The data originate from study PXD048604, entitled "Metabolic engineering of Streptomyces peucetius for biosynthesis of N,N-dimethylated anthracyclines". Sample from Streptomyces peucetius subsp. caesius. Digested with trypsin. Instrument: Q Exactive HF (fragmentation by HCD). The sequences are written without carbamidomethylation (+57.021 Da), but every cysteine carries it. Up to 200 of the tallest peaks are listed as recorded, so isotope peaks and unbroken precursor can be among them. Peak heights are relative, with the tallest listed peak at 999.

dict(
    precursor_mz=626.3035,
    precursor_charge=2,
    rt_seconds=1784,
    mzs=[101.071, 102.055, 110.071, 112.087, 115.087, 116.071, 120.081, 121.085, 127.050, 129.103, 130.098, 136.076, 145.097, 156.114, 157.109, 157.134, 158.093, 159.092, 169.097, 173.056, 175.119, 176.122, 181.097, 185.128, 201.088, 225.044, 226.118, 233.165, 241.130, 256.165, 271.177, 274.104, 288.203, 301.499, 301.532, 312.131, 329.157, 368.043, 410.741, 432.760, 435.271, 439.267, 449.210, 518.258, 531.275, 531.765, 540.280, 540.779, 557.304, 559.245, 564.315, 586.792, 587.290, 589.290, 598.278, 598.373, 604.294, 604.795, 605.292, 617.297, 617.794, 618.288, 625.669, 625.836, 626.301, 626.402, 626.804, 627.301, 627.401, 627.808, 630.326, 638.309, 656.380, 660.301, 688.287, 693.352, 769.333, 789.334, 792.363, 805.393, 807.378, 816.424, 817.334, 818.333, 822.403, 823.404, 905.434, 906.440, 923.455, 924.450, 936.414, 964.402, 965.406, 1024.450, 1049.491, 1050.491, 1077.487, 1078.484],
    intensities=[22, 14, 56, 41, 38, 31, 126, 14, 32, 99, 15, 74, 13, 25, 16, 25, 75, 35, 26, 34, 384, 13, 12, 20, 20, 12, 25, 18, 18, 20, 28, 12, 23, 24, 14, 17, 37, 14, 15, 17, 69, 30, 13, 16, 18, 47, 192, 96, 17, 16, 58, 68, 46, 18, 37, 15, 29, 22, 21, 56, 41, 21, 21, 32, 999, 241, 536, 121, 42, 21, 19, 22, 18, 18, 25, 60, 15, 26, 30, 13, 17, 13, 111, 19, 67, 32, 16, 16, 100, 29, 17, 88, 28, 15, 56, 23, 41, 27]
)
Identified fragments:
102.055: immonium E
112.087: immonium R-NH3
120.081: immonium F
121.085: immonium F isotope
157.109: y1-H2O
158.093: y1-NH3
173.056: b2
175.119: y1
176.122: y1 isotope
271.177: y2-NH3
288.203: y2
312.131: b3-NH3
329.157: b3
435.271: y3
531.275: y8-H2O++
531.765: y8-NH3++
540.280: y8++
540.779: y8++ isotope
559.245: b5
564.315: y4
617.297: parent-H2O++
617.794: parent-H2O++ isotope
626.301: parent++
626.804: parent++ isotope
627.301: parent++ 2nd isotope
627.808: parent++ 3rd isotope
660.301: a6
688.287: b6
693.352: y5
789.334: a7
817.334: b7
818.333: b7 isotope
822.403: y6
823.404: y6 isotope
905.434: y7-H2O
906.440: y7-H2O isotope
923.455: y7
936.414: a8
964.402: b8
965.406: b8 isotope
1049.491: a9
1050.491: a9 isotope
1077.487: b9
1078.484: b9 isotope
Putative peptide: GDRTEEEFLR
How sure: 0.99
Modified residues: none; Chemical formula: C52H82N16O20; Precursor mass error: +2.6 ppm; Matched intensity: 71%; Bonds covered: 8 of 9; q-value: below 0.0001